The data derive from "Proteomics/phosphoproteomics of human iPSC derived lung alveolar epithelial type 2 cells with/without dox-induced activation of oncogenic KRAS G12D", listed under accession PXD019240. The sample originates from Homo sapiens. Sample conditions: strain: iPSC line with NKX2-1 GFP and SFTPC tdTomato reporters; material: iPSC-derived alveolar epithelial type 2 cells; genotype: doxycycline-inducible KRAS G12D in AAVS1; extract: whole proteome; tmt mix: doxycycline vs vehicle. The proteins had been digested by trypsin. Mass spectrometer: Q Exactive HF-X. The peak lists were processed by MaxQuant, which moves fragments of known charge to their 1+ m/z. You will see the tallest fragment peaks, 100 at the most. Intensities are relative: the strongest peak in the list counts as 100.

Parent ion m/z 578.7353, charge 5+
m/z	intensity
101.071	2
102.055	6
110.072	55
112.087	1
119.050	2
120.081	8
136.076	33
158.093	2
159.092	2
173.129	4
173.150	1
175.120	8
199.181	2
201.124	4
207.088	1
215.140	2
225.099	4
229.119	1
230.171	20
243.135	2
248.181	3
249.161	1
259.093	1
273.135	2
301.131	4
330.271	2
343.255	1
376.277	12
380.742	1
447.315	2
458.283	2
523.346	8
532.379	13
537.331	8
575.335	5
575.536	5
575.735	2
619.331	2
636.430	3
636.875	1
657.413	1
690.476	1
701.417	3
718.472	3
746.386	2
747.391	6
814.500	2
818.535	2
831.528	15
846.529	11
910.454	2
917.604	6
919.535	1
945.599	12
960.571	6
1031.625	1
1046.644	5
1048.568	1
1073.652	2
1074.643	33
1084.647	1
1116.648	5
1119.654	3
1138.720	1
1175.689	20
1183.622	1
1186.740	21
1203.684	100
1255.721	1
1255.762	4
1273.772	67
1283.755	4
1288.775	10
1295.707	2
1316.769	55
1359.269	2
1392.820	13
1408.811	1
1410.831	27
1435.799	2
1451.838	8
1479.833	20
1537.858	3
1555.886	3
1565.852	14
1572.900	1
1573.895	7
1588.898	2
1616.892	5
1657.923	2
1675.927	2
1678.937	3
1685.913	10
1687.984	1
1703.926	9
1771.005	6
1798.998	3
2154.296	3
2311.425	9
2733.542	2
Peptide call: [+229.1629]-MK[+229.1629]QVEELYHSLLELGEK[+229.1629]R - 99%
Modified residues: a TMT 6/10/11-plex tag on the N-terminus, a TMT 6/10/11-plex tag on K2 and a TMT 6/10/11-plex tag on K17; Precursor error: -0.0 ppm; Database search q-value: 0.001; Protein match: Spectrin alpha chain, non-erythrocytic 1 (SPTAN1, Q13813); Position in protein: 1066-1083; Protein's organism: Homo sapiens; Stretches of unproven order: M1-K2, L14-E16
Annotation: 175.12 = y1; 532.38 = y2; 831.53 = y5; 960.57 = y6; 1073.65 = y7; 537.33 = y7^2+; 1186.74 = y8; 1273.77 = y9; 1410.83 = y10; 1573.90 = y11; 718.47 = b2; 846.53 = b3; 945.60 = b4; 1074.64 = b5; 1203.68 = b6; 1316.77 = b7; 1479.83 = b8; 1616.89 = b9; 1703.93 = b10; 158.09 = y1-NH3; 701.42 = y4-NH3; 814.50 = y5-NH3; 1255.76 = y9-H2O; 1392.82 = y10-H2O; 1555.89 = y11-H2O; 1685.91 = b10-H2O; 1799.00 = b11-H2O; 690.48 = a2; 818.54 = a3; 917.60 = a4; 1046.64 = a5; 1175.69 = a6; 1288.78 = a7; 1451.84 = a8; 1588.90 = a9; 1675.93 = a10; 575.34 = precursor-NH3^5+; 173.13 = internal SL-CO; 201.12 = internal SL; 207.09 = internal HS-H2O; 215.14 = internal EL-CO; 225.10 = internal HS; 229.12 = internal VE; 243.14 = internal EL; 259.09 = internal EE; 273.14 = internal YH-CO; 301.13 = internal YH; 657.41 = internal LGEK[+229.1629]; 101.07 = immonium Q; 102.06 = immonium E; 110.07 = immonium H; 112.09 = immonium R-NH3; 136.08 = immonium Y; 230.17 = cleaved tag; 575.54 = precursor-NH3^5+ iso1; 575.74 = precursor-NH3^5+ iso2